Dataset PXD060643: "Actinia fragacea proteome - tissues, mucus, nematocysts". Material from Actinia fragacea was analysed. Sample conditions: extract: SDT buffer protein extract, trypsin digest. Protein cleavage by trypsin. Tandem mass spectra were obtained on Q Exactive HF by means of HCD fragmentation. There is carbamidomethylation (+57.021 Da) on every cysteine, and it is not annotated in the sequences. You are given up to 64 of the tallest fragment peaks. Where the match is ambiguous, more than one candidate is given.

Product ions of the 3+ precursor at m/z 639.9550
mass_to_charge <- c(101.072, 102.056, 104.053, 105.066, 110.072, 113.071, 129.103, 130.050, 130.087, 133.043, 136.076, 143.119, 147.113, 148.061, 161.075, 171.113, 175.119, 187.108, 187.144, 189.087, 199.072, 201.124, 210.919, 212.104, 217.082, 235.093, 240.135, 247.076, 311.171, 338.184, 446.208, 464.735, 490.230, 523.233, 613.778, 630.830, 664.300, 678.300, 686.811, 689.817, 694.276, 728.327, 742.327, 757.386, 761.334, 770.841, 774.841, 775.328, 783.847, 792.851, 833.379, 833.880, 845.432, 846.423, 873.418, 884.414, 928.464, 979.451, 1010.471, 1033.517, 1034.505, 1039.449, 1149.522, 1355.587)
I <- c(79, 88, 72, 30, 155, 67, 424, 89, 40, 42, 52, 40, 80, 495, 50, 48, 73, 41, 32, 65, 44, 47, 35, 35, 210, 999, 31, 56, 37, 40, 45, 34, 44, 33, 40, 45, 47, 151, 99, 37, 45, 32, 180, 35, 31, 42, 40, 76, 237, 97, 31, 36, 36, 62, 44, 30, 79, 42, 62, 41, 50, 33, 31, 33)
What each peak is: y1 +E (148.061), y2 +S (235.093), y9^2+ (523.233), b4 (446.208), b8 (873.418), b9 +H (1010.471), b11^2+ +SE (613.778), b12 +E (1355.587), b12^2+ (678.300), b13^2+ +Q (742.327), b14^2+ +T (792.851), y1-18 (130.050), y2-18 (217.082), y13-17^2+ (728.327), b14-18^2+ (783.847), b15-18^2+ (833.379), b15-17^2+ (833.880), a2 (161.075), internal VS (187.108), internal TV (201.124), internal LHS (338.184), immonium Q (101.072), immonium E (102.056), immonium M (104.053), immonium H (110.072)
Plausible peptides:
#1 GMKEENALHSEEQTVSE (confidence 0.99)
Chemical formula: C77H124N22O33S
Share of listed intensity explained: 60%
Bonds covered: 9 of 16